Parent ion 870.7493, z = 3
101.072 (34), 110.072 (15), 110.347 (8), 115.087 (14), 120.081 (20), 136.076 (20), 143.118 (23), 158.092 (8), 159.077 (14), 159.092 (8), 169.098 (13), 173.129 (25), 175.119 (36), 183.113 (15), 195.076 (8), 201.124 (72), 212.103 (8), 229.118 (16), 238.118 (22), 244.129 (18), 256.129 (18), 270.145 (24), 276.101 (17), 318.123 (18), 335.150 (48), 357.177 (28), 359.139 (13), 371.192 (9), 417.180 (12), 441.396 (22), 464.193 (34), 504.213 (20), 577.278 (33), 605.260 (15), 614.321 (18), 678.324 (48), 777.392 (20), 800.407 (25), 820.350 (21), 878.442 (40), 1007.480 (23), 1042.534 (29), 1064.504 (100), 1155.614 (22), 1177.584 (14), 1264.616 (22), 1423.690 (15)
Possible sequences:
- DIQM(ox)TQSPASLSASLGETVTIEC(cam)R	fairly high, 90%
Modifications: oxidation on M4 and carbamidomethylation on C23
Calculated monoisotopic mass: 2609.2313 Da
Explained intensity: 66%
Bond coverage: 16 of 23
Residues the ladder does not order: D1-I2, Q6-S7, P8-A13
Identified fragments: {"Imm-Q": 101.072, "y1-NH3": 158.092, "int(AS)": 159.077, "int(PA)": 169.098, "y1": 175.119, "a2": 201.124, "b2": 229.118, "int(SPA-H2O)": 238.118, "int(SPA)": 256.129, "int(QM(ox))": 276.101, "y2-NH3": 318.123, "y2": 335.150, "b3": 357.177, "y3": 464.193, "b4": 504.213, "y4": 577.278, "b5": 605.260, "y5": 678.324, "y6": 777.392, "b7": 820.350, "y7": 878.442, "y8": 1007.480, "y9": 1064.504, "y10": 1177.584, "y11": 1264.616}

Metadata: Sampled organism(s): Rattus norvegicus. Digested with trypsin.